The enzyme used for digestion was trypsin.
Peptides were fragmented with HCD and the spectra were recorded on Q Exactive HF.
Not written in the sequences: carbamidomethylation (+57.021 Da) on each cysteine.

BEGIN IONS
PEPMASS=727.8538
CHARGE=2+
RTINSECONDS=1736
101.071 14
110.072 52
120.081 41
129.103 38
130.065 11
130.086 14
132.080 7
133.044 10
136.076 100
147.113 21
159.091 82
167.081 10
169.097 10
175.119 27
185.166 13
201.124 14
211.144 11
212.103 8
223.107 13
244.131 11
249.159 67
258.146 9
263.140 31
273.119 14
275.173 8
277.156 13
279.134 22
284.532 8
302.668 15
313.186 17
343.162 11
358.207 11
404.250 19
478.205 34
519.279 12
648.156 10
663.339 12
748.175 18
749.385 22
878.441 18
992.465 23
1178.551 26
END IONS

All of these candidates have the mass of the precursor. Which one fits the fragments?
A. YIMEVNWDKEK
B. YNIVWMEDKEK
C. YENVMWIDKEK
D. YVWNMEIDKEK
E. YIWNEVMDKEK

YIWNEVMDKEK, candidate E.

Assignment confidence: 99%
Fragment assignments: 147.113 (y1+), 404.250 (y3+), 519.279 (y4+), 749.385 (y6+), 878.441 (y7+), 992.465 (y8+), 1178.551 (y9+), 277.156 (b2+), 129.103 (y1-H2O+), 130.086 (y1-NH3+), 258.146 (y2-H2O+), 249.159 (a2+), 244.131 (int. DK), 343.162 (int. NEV), 136.076 (imm(Y)), 159.091 (imm(W))